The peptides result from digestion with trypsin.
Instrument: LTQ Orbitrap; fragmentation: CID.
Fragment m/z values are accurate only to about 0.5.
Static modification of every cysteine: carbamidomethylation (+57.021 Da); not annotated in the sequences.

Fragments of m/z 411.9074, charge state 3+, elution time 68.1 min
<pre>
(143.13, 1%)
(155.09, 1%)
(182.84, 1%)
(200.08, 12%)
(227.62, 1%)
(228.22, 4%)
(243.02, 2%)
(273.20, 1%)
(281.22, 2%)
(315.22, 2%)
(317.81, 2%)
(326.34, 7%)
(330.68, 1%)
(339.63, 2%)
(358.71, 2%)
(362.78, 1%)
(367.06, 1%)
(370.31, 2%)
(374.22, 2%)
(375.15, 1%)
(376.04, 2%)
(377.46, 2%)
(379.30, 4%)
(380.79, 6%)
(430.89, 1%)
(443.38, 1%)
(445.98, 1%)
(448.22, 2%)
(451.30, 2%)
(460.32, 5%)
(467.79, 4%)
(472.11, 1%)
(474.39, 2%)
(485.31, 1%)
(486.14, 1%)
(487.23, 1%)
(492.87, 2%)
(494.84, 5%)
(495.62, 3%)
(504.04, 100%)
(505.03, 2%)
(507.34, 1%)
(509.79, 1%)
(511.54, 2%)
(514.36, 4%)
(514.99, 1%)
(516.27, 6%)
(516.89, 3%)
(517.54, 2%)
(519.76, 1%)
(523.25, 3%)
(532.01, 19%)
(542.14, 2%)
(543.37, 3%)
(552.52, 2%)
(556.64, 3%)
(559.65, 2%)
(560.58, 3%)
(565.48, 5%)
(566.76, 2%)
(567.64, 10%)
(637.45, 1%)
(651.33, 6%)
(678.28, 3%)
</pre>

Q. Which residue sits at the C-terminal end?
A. K, that is, lysine.

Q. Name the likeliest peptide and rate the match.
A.
  NLSIKTESTLK (prob. 90%)

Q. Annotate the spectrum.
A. 200.08 = a2; 228.22 = b2; 448.22 = y4; 460.32 = y8++; 504.04 = y9++; 560.58 = y10++

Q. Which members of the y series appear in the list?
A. y4, y8, y9 and y10.

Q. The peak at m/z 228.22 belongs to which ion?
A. It is b2 at m/z 228.22: the first 2 residues (NL), charge 1+.

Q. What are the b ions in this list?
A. b2.

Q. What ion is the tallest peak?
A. The peak at m/z 504.04 is the ion y9++, which here means the last 9 residues (SIKTESTLK), charge 2+.